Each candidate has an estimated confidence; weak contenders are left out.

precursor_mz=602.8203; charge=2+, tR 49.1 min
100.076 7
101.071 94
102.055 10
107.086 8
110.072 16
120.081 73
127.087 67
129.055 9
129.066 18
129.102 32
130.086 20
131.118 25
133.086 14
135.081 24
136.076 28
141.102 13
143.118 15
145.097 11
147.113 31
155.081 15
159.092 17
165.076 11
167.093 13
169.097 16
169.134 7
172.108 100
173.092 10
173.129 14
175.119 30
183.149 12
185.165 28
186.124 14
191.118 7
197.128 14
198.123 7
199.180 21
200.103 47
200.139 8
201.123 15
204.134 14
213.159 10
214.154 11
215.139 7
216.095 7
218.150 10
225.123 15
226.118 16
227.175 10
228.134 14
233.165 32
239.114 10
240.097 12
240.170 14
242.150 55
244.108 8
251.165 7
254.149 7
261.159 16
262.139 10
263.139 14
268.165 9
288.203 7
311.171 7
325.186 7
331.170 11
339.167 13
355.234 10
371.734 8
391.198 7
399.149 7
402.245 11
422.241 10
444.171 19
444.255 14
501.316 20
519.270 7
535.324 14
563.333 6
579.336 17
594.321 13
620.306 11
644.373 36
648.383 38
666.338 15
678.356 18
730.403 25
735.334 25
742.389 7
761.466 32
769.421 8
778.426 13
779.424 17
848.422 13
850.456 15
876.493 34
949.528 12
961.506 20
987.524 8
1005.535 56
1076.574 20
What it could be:
1) (cam)-AAEDLFVNIR 80%
Precursor neutral mass: 1203.626 Da
Peak identities:
| m/z | ion |
|---|---|
| 101.071 | a1 |
| 102.055 | immonium E |
| 120.081 | immonium F |
| 129.066 | b1 |
| 172.108 | a2 |
| 175.119 | y1 |
| 200.103 | b2 |
| 288.203 | y2 |
| 402.245 | y3 |
| 444.171 | b4 |
| 501.316 | y4 |
| 648.383 | y5 |
| 761.466 | y6 |
| 876.493 | y7 |
| 987.524 | y8-H2O |
| 1005.535 | y8 |
| 1076.574 | y9 |

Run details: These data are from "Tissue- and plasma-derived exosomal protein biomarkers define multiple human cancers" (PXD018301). The study covers Homo sapiens and Mus musculus. The sample was digested using trypsin. The technique used to fragment the peptides was HCD.